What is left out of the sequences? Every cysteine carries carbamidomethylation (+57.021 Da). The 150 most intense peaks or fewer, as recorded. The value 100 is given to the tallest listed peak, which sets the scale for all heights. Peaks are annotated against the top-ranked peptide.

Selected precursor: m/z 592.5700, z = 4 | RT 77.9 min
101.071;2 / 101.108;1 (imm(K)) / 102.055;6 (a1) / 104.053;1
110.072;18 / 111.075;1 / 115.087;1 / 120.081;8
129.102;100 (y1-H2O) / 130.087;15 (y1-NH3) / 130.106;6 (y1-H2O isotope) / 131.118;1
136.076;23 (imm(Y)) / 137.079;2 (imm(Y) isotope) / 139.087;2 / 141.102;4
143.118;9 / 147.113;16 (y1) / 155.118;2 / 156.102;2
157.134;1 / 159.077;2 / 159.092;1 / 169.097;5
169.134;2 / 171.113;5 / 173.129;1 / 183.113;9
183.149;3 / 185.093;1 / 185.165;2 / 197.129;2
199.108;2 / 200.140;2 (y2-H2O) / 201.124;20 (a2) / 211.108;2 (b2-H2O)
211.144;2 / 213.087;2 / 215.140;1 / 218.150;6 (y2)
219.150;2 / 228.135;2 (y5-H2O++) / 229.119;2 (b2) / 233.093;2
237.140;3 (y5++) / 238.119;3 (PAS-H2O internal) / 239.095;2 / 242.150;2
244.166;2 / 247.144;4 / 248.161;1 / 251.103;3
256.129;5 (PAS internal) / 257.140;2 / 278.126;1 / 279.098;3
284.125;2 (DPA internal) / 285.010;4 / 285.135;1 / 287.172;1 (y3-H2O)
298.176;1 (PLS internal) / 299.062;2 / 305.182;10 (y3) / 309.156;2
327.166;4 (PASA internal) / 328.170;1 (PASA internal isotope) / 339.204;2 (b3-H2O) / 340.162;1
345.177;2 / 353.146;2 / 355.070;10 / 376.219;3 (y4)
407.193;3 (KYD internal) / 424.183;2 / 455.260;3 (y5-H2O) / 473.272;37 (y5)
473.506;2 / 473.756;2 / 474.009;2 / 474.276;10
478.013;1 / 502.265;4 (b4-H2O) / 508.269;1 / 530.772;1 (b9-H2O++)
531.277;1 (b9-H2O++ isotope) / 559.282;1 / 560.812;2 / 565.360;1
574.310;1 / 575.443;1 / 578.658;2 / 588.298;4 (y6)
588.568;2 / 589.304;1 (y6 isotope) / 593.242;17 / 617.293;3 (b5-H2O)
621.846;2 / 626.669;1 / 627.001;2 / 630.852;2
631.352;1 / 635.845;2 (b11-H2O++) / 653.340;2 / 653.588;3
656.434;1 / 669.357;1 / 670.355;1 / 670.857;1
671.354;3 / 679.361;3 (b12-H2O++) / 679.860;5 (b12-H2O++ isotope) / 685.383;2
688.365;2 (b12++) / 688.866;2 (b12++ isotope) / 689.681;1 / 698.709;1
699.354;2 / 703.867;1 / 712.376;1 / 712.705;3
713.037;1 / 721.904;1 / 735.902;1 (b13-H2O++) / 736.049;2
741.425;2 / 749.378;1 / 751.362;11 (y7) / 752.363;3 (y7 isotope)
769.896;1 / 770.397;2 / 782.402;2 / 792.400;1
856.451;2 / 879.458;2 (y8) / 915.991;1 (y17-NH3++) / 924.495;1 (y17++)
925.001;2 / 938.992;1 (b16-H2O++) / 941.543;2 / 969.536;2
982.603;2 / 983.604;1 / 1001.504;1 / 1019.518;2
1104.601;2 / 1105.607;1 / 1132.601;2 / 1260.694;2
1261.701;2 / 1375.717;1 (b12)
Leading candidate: EVKYDSSLRPLSIKYDPASAK 99%
Modified residues: none
Chemical formula: C106H171N27O34
Precursor error: +1.1 ppm
Intensity explained: 57%
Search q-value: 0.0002
Protein: Carbonic anhydrase 13 (Ca13, Q9D6N1)
Taxon: Mus musculus
Precursor neutral mass: 2366.251 Da
Order taken from the database: E1-V2, K3-Y4, D5-S12

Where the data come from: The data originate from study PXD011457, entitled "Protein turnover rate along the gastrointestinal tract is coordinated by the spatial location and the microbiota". Biological source: Mus musculus. Sample conditions: fraction: SAX fraction pH 11. The digest was prepared with trypsin. The fragmentation method was HCD.